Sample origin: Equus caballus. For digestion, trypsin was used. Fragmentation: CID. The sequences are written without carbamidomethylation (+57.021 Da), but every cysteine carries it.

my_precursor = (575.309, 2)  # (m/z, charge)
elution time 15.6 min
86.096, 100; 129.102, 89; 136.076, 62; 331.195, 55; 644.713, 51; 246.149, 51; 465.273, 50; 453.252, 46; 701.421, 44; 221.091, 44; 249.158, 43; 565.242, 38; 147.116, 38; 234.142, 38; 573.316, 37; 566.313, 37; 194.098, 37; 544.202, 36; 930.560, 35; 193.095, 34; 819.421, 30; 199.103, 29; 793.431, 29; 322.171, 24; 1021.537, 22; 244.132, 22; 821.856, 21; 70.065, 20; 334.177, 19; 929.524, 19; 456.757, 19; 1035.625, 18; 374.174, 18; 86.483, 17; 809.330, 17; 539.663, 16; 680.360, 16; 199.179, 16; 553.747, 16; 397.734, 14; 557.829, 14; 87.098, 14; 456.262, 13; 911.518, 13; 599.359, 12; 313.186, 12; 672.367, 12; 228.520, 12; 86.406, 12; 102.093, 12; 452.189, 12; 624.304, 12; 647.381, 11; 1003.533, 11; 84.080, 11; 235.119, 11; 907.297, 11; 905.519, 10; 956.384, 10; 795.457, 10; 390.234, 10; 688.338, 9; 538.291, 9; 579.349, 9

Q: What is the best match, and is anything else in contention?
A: GYLDKLEPSK, 0.99

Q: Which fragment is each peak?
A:
- imm(P), 70.065
- imm(K-NH3), 84.080
- imm(L/I), 86.096
- imm(L/I) iso1, 87.098
- y1-H2O, 129.102
- imm(Y), 136.076
- y1, 147.116
- a2, 193.095
- b2, 221.091
- y2, 234.142
- y3-H2O, 313.186
- y3, 331.195
- b3, 334.177
- y8-H2O++, 456.262
- y8-NH3++, 456.757
- y8++, 465.273
- y9-NH3++, 538.291
- parent-H2O++, 566.313
- y5, 573.316
- b6-H2O, 672.367
- y6, 701.421
- b7, 819.421
- y8-H2O, 911.518
- y8, 929.524